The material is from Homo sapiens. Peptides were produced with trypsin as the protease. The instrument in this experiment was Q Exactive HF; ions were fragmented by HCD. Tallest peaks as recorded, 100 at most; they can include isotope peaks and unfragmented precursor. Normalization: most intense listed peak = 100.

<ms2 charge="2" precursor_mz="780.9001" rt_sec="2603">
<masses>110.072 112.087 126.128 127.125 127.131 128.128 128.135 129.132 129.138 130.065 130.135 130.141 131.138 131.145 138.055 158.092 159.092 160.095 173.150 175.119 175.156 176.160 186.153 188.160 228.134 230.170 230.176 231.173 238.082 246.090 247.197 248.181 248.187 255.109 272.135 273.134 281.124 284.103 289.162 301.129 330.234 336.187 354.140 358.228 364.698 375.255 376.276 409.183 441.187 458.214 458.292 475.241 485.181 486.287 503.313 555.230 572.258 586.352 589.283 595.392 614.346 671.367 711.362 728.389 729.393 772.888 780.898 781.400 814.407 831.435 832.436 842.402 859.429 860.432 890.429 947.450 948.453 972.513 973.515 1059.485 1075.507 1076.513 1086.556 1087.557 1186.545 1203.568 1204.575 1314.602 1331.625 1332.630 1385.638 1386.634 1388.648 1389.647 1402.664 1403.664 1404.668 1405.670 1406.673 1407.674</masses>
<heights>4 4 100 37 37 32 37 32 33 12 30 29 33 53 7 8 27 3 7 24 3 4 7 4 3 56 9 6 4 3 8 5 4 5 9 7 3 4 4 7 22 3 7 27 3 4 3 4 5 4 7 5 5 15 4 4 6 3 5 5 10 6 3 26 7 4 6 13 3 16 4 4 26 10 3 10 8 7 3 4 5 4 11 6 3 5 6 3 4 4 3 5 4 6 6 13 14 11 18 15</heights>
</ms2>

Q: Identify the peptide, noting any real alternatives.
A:
* (+229.16)-QQQGGMINWNR, probability 99%

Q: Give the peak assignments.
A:
  175.119 y1
  289.162 y2
  475.241 y3
  589.283 y4
  890.429 y7
  947.450 y8
  1075.507 y9
  1203.568 y10
  358.228 b1
  486.287 b2
  614.346 b3
  671.367 b4
  728.389 b5
  859.429 b6
  972.513 b7
  1086.556 b8
  158.092 y1-NH3
  272.135 y2-NH3
  458.214 y3-NH3
  572.258 y4-NH3
  1186.545 y10-NH3
  711.362 b5-NH3
  842.402 b6-NH3
  330.234 a1
  458.292 a2
  586.352 a3
  831.435 a6
  780.898 precursor(2+)
  228.134 internal-IN
  246.090 internal-GGM
  273.134 internal-NW-CO
  301.129 internal-NW
  112.087 R-NH3 immonium
  159.092 W immonium
  230.170 whole tag
  126.128 reporter ion
  127.125 reporter ion
  127.131 reporter ion
  128.128 reporter ion
  128.135 reporter ion
  129.132 reporter ion
  129.138 reporter ion
  130.135 reporter ion
  130.141 reporter ion
  131.138 reporter ion
  131.145 reporter ion
  160.095 W immonium 13C
  231.173 whole tag 13C
  729.393 b5 13C
  832.436 a6 13C
  860.432 b6 13C
  948.453 y8 13C
  973.515 b7 13C
  1076.513 y9 13C
  1087.557 b8 13C
  1204.575 y10 13C

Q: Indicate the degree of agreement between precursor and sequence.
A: Taking 780.8988 as the calculated m/z, the error equals +1.7 ppm.